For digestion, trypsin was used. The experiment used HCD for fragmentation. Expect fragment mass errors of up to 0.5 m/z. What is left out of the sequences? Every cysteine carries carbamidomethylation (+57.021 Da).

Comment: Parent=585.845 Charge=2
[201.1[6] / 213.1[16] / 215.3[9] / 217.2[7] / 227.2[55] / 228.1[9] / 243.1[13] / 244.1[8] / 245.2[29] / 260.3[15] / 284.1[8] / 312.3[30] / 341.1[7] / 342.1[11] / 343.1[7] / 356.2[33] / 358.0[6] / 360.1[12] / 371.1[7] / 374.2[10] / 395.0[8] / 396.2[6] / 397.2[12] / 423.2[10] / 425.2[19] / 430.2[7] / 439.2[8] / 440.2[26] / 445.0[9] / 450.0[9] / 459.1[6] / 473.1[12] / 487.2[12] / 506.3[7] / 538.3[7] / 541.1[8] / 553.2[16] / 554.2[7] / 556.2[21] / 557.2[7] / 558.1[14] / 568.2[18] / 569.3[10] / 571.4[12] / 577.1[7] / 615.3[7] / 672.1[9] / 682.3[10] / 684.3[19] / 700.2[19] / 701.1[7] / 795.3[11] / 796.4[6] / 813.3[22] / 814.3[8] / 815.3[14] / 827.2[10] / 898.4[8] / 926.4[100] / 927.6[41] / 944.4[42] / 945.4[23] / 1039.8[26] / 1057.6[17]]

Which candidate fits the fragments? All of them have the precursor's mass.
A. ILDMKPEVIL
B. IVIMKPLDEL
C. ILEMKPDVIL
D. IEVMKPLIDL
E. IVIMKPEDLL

Answer: C
The b and y ions that match come to 9 for A, 8 for B, 16 for C, 6 for D and 10 for E.

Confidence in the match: 99%
Annotated peaks: 227.2 (b_2); 245.2 (y_2); 356.2 (b_3); 487.2 (b_4); 538.3 (y_5-H2O); 556.2 (y_5); 557.2 (y_5 M+1); 615.3 (b_5); 684.3 (y_6); 815.3 (y_7); 926.4 (b_8); 927.6 (b_8 M+1); 944.4 (y_8); 945.4 (y_8 M+1); 1057.6 (y_9)